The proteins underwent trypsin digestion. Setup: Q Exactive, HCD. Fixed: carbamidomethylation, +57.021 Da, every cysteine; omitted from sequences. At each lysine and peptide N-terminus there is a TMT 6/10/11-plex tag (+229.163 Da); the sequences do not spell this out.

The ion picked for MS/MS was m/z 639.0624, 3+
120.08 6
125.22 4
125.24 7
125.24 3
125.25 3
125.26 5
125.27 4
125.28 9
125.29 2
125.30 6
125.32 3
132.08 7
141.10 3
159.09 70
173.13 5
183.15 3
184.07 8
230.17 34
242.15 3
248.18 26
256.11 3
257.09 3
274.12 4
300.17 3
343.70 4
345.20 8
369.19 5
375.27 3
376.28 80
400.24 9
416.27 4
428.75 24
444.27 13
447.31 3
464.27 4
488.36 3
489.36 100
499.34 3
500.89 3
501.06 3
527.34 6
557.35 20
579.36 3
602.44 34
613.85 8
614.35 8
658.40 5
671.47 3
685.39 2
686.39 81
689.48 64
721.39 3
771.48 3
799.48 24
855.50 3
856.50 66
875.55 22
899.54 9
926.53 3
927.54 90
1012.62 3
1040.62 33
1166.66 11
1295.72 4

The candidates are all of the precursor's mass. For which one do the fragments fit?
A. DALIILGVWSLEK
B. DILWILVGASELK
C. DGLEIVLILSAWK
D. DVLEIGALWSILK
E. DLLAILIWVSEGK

Selected: D, DVLEIGALWSILK. Count of matched b and y ions: 2 for A, 3 for B, 3 for C, 13 for D and 2 for E.

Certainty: near certain
Fragment ions: y2 489.36; b7 927.54; b4 686.39; y1 376.28; Imm-W 159.09; b6 856.50; y4 689.48; y3 602.44; tag ion 230.17; b8 1040.62; b5 799.48; y5 875.55; b3 557.35; b2 444.27; a7 899.54; b1 345.20; a4 658.40; WS internal 274.12; b10-H2O 1295.72; a2 416.27; a8 1012.62; a5 771.48; WS-H2O internal 256.11; y4-H2O 671.47; LW internal 300.17; IGA internal 242.15